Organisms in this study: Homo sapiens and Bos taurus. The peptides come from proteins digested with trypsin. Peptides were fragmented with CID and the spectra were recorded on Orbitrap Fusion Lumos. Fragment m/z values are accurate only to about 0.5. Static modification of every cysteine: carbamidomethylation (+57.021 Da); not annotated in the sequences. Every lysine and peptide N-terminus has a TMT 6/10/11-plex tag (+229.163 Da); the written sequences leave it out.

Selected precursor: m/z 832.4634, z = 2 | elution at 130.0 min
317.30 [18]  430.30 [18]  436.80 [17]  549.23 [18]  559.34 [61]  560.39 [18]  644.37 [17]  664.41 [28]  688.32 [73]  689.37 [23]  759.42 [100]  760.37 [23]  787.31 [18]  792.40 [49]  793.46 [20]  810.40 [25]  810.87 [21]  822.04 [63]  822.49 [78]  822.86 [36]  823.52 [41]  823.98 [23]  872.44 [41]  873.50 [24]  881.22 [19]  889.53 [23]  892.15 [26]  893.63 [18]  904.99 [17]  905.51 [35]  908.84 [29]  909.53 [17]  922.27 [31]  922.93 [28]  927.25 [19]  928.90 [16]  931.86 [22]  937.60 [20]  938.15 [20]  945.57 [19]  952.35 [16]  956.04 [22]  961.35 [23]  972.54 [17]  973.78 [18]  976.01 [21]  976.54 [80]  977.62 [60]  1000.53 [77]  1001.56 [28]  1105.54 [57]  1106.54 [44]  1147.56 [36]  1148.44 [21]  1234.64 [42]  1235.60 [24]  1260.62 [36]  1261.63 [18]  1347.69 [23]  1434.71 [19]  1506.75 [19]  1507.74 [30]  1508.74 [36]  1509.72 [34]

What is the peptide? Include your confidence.
SLEEAIQFITQR
Certainty: high

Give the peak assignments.
m/z 664.41: y(5)
m/z 792.40: y(6)
m/z 905.51: y(7)
m/z 976.54: y(8)
m/z 1105.54: y(9)
m/z 1234.64: y(10)
m/z 1347.69: y(11)
m/z 317.30: b(1)
m/z 430.30: b(2)
m/z 559.34: b(3)
m/z 688.32: b(4)
m/z 759.42: b(5)
m/z 872.44: b(6)
m/z 1000.53: b(7)
m/z 1147.56: b(8)
m/z 1260.62: b(9)
m/z 972.54: a(7)
m/z 560.39: b(3) isotope
m/z 689.37: b(4) isotope
m/z 760.37: b(5) isotope
m/z 793.46: y(6) isotope
m/z 873.50: b(6) isotope
m/z 977.62: y(8) isotope
m/z 1001.56: b(7) isotope
m/z 1106.54: y(9) isotope
m/z 1148.44: b(8) isotope
m/z 1235.60: y(10) isotope
m/z 1261.63: b(9) isotope

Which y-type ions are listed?
y5, y6, y7, y8, y9, y10 and y11.

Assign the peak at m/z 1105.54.
The identity of the m/z 1105.54 peak is y(9): the last 9 residues (EAIQFITQR), charge 1+.

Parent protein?
Aldehyde dehydrogenase, dimeric NADP-preferring (ALDH3A1, P30907, Bos taurus), residues 133 to 144.

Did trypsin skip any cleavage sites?
None.